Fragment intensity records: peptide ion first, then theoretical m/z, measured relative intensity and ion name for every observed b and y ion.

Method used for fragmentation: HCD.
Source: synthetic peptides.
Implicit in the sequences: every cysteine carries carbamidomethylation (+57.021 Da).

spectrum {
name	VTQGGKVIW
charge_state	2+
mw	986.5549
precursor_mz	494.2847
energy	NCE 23
Peak m/z|Relative|label
201.123|66|b2
205.097|89|y1
318.181|12|y2
329.182|5|b3
335.698|1|b7(2+)
386.203|7|b4
392.240|4|b8(2+)
394.227|88|y7(2+)
417.250|1|y3
444.751|79|y8(2+)
602.366|10|y5
659.388|97|y6
670.388|26|b7
783.472|100|b8
787.446|89|y7
888.494|19|y8
}

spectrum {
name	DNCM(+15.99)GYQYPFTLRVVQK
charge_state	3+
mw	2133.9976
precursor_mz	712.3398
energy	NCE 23
Peak m/z|Relative|label
147.113|9|y1
230.077|14|b2
275.171|4|y2
390.108|16|b3
422.274|2|y7(2+)
537.143|7|b4
544.335|37|y9(2+)
594.165|2|b5
625.866|35|y10(2+)
689.896|56|y11(2+)
757.228|2|b6
771.427|27|y12(2+)
799.938|100|y13(2+)
873.456|69|y14(2+)
953.471|35|y15(2+)
994.953|2|b16(2+)
1048.350|4|b8
1087.662|9|y9
}

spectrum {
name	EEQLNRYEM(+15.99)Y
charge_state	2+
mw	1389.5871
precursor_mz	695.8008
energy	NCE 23
Peak m/z|Relative|label
182.081|29|y1
259.092|16|b2
329.117|100|y2
387.151|35|b3
458.159|18|y3
500.235|10|b4
531.746|18|b8(2+)
566.758|21|y8(2+)
605.264|62|b9(2+)
621.222|19|y4
631.280|7|y9(2+)
770.379|34|b6
777.324|32|y5
891.367|99|y6
933.442|35|b7
1004.451|63|y7
1062.485|80|b8
1132.509|43|y8
1209.521|13|b9
}

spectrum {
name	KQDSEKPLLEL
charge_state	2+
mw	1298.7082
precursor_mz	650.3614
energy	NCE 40
Peak m/z|Relative|label
132.102|71|y1
257.161|50|b2
261.145|21|y2
372.188|57|b3
374.229|21|y3
407.209|21|b7(2+)
459.220|21|b4
463.751|14|b8(2+)
584.365|64|y5
588.262|93|b5
712.460|14|y6
716.357|100|b6
926.494|14|b8
}

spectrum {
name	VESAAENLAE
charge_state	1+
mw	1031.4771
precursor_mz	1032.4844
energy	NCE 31
Peak m/z|Relative|label
148.060|11|y1
219.098|12|y2
229.118|56|b2
316.150|35|b3
387.187|15|b4
458.225|45|b5
587.267|53|b6
701.310|70|b7
814.394|100|b8
}

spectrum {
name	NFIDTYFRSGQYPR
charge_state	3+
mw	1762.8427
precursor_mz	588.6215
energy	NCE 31
Peak m/z|Relative|label
175.119|7|y1
262.119|23|b2
272.172|3|y2
375.203|8|b3
432.228|3|y7(2+)
435.235|1|y3
505.762|8|y8(2+)
587.294|13|y9(2+)
620.315|2|y5
637.817|46|y10(2+)
695.331|94|y11(2+)
707.347|3|y6
751.873|100|y12(2+)
825.407|7|y13(2+)
}

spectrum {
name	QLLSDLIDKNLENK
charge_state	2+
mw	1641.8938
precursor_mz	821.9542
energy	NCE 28
Peak m/z|Relative|label
147.113|33|y1
242.150|100|b2
261.156|95|y2
355.234|67|b3
390.198|19|y3
503.282|19|y4
543.811|5|y9(2+)
557.293|19|b5
617.325|33|y5
644.841|33|y11(2+)
670.377|19|b6
701.383|71|y12(2+)
745.420|67|y6
748.901|10|b13(2+)
757.925|33|y13(2+)
783.461|5|b7
860.447|71|y7
898.488|19|b8
973.531|52|y8
1086.615|33|y9
1140.626|5|b10
1201.642|33|y10
1253.710|10|b11
1288.674|81|y11
1382.753|33|b12
1401.758|95|y12
}

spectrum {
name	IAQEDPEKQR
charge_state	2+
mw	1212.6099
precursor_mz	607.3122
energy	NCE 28
Peak m/z|Relative|label
175.119|10|y1
185.128|16|b2
303.178|6|y2
313.187|20|b3
329.188|5|y5(2+)
386.701|2|y6(2+)
431.272|10|y3
442.230|9|b4
451.222|2|y7(2+)
515.252|86|y8(2+)
550.770|100|y9(2+)
557.257|31|b5
657.368|94|y5
772.395|33|y6
783.352|4|b7
901.437|39|y7
1029.496|24|y8
1039.505|4|b9
1100.533|8|y9
}

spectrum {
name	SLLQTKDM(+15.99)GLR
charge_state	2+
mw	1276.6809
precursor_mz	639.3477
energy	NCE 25
Peak m/z|Relative|label
175.119|15|y1
201.123|38|b2
314.207|18|b3
345.224|5|y3
418.718|2|y7(2+)
442.266|10|b4
482.748|31|y8(2+)
492.260|35|y4
539.290|100|y9(2+)
543.314|8|b5
595.832|8|y10(2+)
671.409|3|b6
735.382|24|y6
786.436|29|b7
836.429|46|y7
964.488|32|y8
1077.572|16|y9
1103.577|3|b10
}

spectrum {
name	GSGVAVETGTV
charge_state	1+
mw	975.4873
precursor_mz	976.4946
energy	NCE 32
Peak m/z|Relative|label
118.086|2|y1
145.061|3|b2
202.082|8|b3
219.134|12|y2
276.155|8|y3
301.151|39|b4
372.188|100|b5
377.203|10|y4
471.256|36|b6
506.246|10|y5
600.299|13|b7
605.314|5|y6
701.346|8|b8
758.368|2|b9
859.416|3|b10
}

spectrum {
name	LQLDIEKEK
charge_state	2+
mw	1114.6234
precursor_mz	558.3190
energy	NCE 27
Peak m/z|Relative|label
147.113|5|y1
242.150|70|b2
276.155|3|y2
355.234|5|b3
404.250|5|y3
437.748|3|y7(2+)
470.261|5|b4
501.777|19|y8(2+)
533.293|8|y4
646.377|14|y5
761.404|30|y6
874.488|100|y7
969.525|3|b8
1002.547|5|y8
}

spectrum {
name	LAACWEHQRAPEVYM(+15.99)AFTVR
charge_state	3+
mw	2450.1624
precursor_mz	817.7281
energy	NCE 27
Peak m/z|Relative|label
175.119|20|y1
185.128|70|b2
256.166|40|b3
416.196|20|b4
576.772|50|b9(2+)
593.341|20|y5
612.291|90|b10(2+)
614.805|30|y10(2+)
725.338|70|b12(2+)
728.374|40|y12(2+)
740.376|30|y6
774.872|30|b13(2+)
792.404|90|y13(2+)
856.404|20|b14(2+)
860.933|100|y14(2+)
868.377|30|b7
903.439|30|y7
925.454|80|y15(2+)
996.436|20|b8
1002.508|20|y8
1018.494|80|y16(2+)
1098.509|50|y17(2+)
1131.550|10|y9
1134.028|80|y18(2+)
1152.537|10|b9
1169.546|20|y19(2+)
1223.574|20|b10
1228.603|40|y10
}